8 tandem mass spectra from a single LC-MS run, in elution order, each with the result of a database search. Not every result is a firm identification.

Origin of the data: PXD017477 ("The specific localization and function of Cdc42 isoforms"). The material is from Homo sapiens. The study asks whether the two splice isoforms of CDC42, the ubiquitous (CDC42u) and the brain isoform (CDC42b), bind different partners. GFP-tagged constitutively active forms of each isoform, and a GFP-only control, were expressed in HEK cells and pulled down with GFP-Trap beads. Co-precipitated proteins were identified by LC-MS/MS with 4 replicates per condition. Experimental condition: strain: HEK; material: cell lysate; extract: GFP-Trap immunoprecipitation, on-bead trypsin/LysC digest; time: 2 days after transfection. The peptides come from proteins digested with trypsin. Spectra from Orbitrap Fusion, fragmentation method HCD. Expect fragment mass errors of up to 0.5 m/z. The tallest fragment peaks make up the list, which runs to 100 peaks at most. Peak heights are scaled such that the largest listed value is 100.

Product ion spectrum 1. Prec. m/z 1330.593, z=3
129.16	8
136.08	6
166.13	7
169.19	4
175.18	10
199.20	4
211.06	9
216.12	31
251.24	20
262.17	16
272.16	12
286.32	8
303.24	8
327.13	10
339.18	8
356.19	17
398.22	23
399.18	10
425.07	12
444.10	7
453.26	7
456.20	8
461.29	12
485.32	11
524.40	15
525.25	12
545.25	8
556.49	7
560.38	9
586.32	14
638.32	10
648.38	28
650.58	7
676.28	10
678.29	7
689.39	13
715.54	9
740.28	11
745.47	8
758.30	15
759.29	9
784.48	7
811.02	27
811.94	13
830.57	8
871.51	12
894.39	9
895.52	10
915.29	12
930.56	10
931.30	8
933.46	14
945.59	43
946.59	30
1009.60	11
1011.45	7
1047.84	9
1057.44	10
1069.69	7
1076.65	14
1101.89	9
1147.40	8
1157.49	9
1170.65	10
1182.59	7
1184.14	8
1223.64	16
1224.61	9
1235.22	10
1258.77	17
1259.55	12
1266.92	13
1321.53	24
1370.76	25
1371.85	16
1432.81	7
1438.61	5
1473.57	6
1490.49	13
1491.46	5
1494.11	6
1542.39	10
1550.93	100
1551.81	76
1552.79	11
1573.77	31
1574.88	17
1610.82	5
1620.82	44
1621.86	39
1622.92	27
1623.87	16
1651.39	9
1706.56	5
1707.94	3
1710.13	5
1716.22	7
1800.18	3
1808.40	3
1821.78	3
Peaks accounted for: 136.08 is imm(Y) | 175.18 is y1 | 199.20 is b2-NH3 | 216.12 is b2 | 272.16 is y2 | 303.24 is b3 | 356.19 is b4-H2O | 444.10 is b5-NH3 | 461.29 is b5 | 485.32 is y4 | 560.38 is b6 | 648.38 is y5 | 689.39 is b7 | 758.30 is b8-H2O | 759.29 is b8-H2O 13C | 871.51 is b9-H2O | 894.39 is y7 | 1009.60 is y8 | 1057.44 is y19 2+ | 1258.77 is y35 3+ or y23-NH3 2+ | 1266.92 is y23 2+ | 1438.61 is b14-H2O | 1473.57 is y13-NH3 | 1490.49 is y13 or b29 2+ | 1550.93 is y28 2+ | 1808.40 is y33 2+
Ranking:
#1 SQSASVESIPEVLEECTSPADHSDSASVHDMDYVNPR via the M+1 peak (90%)

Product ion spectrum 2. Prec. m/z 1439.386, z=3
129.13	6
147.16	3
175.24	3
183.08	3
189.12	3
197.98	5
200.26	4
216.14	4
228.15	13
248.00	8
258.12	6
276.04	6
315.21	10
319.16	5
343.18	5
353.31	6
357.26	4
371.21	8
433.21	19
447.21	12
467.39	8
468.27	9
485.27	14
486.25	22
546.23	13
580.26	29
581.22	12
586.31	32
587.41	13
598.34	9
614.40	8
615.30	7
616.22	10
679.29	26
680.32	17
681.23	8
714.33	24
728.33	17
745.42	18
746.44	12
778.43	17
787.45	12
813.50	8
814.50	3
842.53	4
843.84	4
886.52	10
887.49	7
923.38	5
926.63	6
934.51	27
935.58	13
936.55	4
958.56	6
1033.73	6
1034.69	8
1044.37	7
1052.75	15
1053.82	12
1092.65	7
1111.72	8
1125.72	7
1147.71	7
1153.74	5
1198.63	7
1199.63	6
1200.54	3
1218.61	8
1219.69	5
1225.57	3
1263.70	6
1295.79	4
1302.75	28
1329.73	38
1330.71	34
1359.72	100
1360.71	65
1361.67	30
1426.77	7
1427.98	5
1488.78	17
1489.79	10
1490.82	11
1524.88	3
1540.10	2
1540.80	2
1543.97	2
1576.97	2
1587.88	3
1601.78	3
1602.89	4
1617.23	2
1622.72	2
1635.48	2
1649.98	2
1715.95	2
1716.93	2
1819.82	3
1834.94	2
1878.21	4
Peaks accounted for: 129.13 is y1-H2O | 147.16 is y1 | 433.21 is y4 | 546.23 is b5-NH3 | 580.26 is y5 | 581.22 is y5 13C | 679.29 is y6 | 778.43 is y7 | 886.52 is b8-H2O | 934.51 is y9 | 935.58 is y9 13C | 1052.75 is y20 2+ | 1147.71 is y11 | 1359.72 is y13 | 1360.71 is y13 13C | 1426.77 is y27 2+ | 1488.78 is y14 | 1489.79 is y14 13C | 1601.78 is y15 | 1715.95 is y16 | 1716.93 is y16 13C | 1819.82 is y34 2+
Ranking:
#1 VHGLRNVQAEEMVEFSSGLKGMSLNLEPDNVGVVVFGNDK via the M+1 peak (80%)
#2 something else (20%)

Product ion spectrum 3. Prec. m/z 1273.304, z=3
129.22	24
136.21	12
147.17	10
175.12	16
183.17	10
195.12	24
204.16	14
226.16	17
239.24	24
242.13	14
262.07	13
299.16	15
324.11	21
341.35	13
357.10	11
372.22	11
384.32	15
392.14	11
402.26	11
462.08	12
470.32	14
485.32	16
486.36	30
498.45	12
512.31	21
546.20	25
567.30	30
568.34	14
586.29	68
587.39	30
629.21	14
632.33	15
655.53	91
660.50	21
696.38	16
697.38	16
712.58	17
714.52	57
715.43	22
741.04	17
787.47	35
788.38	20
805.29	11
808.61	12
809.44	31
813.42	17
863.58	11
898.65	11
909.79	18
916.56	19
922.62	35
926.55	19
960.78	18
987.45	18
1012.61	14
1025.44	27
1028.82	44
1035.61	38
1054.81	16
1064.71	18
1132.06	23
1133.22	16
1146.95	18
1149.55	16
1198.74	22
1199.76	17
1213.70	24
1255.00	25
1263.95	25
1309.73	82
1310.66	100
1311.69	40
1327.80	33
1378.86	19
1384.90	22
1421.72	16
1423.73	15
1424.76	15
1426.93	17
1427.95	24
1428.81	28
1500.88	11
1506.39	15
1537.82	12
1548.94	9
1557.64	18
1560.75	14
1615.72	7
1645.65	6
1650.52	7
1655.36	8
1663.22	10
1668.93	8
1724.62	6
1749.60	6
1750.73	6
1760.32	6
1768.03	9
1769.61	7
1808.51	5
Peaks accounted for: 136.21 is imm(Y) | 175.12 is y1 | 195.12 is b2 | 462.08 is b8 2+ | 486.36 is b4 | 512.31 is y4 | 655.53 is y11 2+ | 696.38 is b6 | 787.47 is y6 | 788.38 is y6 13C | 809.44 is b7 | 916.56 is y7 | 922.62 is b8 | 987.45 is y8 | 1035.61 is b9 | 1198.74 is b10 | 1199.76 is b10 13C | 1255.00 is b23 2+ | 1309.73 is y11 | 1384.90 is b12 | 1537.82 is y13 | 1768.03 is b16 | 1769.61 is b32-H2O 2+
Ranking:
#1 GHYQPLLLLYADPQGTPVSTQDLPPQAEFQSYSR via the M+1 peak (98%)

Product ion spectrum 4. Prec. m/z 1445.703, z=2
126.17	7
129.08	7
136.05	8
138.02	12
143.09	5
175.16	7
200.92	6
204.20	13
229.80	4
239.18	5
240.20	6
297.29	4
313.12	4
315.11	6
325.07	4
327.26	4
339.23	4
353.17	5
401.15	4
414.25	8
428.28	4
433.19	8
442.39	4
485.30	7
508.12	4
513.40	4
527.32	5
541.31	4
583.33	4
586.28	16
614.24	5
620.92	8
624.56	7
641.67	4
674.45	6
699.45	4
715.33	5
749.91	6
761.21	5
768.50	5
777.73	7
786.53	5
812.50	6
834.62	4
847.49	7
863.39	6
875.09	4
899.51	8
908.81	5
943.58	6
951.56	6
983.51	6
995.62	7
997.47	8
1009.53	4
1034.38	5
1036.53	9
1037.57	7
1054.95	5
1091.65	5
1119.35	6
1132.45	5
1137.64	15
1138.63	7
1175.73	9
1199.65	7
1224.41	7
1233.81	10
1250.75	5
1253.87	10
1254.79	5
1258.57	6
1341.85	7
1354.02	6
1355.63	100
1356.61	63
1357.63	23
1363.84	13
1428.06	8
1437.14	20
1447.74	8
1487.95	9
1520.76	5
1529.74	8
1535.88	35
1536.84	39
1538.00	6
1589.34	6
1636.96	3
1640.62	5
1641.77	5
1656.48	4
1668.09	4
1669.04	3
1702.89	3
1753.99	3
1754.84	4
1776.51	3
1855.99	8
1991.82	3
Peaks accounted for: none
Ranking: unassigned

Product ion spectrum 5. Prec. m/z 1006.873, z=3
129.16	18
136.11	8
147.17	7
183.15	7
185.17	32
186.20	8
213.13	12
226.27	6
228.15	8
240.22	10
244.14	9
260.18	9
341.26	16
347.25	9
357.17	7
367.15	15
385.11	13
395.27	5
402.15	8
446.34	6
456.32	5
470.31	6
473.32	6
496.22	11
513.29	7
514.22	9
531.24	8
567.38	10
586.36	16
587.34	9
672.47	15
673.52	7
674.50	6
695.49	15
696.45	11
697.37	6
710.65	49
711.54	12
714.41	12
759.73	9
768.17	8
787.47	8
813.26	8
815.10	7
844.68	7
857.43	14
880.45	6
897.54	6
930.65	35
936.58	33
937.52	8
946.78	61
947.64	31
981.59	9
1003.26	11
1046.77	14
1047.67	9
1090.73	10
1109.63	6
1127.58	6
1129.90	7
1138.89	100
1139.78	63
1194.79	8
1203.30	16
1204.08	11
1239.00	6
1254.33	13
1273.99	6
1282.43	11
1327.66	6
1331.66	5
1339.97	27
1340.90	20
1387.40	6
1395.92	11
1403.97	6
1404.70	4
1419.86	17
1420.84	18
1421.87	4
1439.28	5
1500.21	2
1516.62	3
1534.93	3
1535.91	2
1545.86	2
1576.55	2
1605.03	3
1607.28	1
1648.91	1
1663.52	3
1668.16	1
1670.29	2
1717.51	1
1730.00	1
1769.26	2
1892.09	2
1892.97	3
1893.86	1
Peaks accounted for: 129.16 is y1-H2O | 147.17 is y1 | 185.17 is a2 | 213.13 is b2 | 260.18 is y2 | 341.26 is b3 | 347.25 is y3 | 446.34 is y4 | 456.32 is b4 | 496.22 is b5-NH3 | 513.29 is b5 | 586.36 is a6 | 672.47 is y6 | 673.52 is y6 13C | 710.65 is y13 2+ | 759.73 is y21 3+ or y14-NH3 2+ | 768.17 is y14 2+ | 936.58 is y26 3+ | 946.78 is y17 2+ | 981.59 is y9 | 1003.26 is y18 2+ | 1046.77 is y19 2+ | 1109.63 is b11-H2O | 1127.58 is b11 | 1129.90 is y21-H2O 2+ | 1138.89 is y21 2+ | 1203.30 is y22 2+ | 1282.43 is y24 2+ | 1339.97 is y25 2+ | 1403.97 is y26 2+ | 1419.86 is y13 | 1420.84 is y13 13C | 1534.93 is y14 | 1535.91 is y14 13C | 1892.09 is y17
Ranking:
#1 LVQN(deam)GTEPSSLPFLDPNARPLVPEVSIK (90%)

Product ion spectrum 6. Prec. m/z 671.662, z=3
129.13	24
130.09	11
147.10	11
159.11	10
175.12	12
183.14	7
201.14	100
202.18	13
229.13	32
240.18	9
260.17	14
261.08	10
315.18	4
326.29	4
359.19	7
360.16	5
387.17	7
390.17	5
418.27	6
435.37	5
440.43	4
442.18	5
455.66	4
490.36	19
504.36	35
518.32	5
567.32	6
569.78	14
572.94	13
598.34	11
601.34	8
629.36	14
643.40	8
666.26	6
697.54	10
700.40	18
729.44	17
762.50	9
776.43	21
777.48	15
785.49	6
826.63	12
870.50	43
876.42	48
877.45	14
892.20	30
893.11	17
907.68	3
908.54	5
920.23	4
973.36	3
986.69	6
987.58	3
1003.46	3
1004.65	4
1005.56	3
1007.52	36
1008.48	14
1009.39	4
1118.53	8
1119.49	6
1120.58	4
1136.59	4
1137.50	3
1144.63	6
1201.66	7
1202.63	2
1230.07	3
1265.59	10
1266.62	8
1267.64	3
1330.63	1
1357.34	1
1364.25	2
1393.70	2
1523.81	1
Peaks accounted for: 129.13 is y1-H2O | 147.10 is y1 | 159.11 is imm(W) | 201.14 is a2 | 229.13 is b2 | 260.17 is y2 | 359.19 is y3 | 360.16 is b3 | 504.36 is b8 2+ | 697.54 is y11 2+ | 776.43 is y6 | 826.63 is y13 2+ | 876.42 is b14 2+ | 892.20 is y14 2+ | 1003.46 is y8 | 1136.59 is b9 | 1137.50 is b9 13C | 1265.59 is y10 | 1266.62 is y10 13C | 1393.70 is y11
Ranking:
#1 DLMEEKFDQVCQWVLK via the M+2 peak (80%)
#2 DLMEEKFDQVCQ[+0.9840]WVLK via the M+1 peak (5%)
Deamidation and a 13C precursor both add about 1 Da.

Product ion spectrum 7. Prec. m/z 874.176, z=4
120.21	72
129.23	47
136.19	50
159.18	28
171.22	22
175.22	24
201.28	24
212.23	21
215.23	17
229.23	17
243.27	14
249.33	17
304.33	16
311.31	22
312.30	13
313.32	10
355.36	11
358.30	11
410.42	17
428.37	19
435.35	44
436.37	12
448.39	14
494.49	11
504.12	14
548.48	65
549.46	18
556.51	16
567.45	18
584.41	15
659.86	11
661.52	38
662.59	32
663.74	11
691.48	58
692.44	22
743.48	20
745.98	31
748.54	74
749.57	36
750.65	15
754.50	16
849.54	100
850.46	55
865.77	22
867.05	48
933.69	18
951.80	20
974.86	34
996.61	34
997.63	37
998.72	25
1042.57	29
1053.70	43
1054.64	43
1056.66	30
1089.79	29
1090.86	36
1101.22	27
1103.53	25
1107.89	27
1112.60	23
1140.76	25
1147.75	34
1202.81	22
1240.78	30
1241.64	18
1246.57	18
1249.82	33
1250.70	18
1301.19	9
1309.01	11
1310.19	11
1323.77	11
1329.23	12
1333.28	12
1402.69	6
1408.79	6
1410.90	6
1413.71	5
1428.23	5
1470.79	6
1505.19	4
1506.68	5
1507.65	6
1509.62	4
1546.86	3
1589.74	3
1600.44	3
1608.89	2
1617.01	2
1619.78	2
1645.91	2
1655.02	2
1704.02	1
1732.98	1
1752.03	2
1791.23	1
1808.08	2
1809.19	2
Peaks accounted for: 120.21 is imm(F) | 175.22 is y1 | 304.33 is y2 | 410.42 is b4-H2O | 428.37 is b4 | 435.35 is y3 | 436.37 is y3 13C | 548.48 is y4 | 549.46 is y4 13C | 556.51 is b5 | 661.52 is y5 | 691.48 is b6 | 692.44 is b6 13C | 748.54 is y6 | 749.57 is y6 13C | 849.54 is y7 or b8 | 996.61 is y8 | 1053.70 is y9 | 1089.79 is b21-H2O 2+ | 1140.76 is y10 | 1147.75 is b11 | 1202.81 is y23 2+ | 1240.78 is b25-H2O 2+ | 1249.82 is b25 2+ | 1402.69 is y27 2+ | 1617.01 is y16 | 1704.02 is y17
Ranking:
#1 KLADQC[+31.9898]TGLQGFLVFHSFGGGTGSGFTSLLMER (40%)
#2 something else (60%)

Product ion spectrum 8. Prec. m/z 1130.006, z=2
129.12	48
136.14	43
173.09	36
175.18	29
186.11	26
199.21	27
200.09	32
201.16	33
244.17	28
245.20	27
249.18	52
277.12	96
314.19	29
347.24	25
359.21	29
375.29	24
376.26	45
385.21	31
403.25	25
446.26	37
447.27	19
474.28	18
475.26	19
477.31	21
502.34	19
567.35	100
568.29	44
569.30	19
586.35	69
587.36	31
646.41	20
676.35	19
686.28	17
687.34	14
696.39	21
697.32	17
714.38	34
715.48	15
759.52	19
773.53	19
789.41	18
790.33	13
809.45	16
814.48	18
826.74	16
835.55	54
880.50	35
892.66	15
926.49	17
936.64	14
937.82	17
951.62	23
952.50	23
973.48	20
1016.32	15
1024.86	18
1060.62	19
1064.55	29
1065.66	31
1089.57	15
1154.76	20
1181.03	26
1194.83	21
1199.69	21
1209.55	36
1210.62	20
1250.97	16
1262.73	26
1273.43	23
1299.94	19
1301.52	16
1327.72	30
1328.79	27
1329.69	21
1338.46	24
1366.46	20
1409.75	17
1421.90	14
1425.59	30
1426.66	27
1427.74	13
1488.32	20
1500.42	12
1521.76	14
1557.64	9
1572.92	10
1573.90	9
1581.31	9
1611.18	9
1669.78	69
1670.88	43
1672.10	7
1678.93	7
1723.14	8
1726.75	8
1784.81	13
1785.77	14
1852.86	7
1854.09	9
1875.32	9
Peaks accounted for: 136.14 is imm(Y) | 175.18 is y1 | 244.17 is y2-H2O | 249.18 is a2 | 277.12 is b2 | 359.21 is y3 | 376.26 is b3 | 446.26 is y4 | 475.26 is b4 | 646.41 is y6 | 759.52 is y7 | 835.55 is y15 2+ | 1209.55 is y11 | 1210.62 is y11 13C | 1338.46 is y12 | 1425.59 is y13 | 1426.66 is y13 13C | 1669.78 is y15 | 1670.88 is y15 13C | 1784.81 is y16 | 1785.77 is y16 13C
Ranking:
#1 IYVVDPFSECCM[+15.9949]D[-18.0106]ISLSPSR (35%)
#2 something else (65%)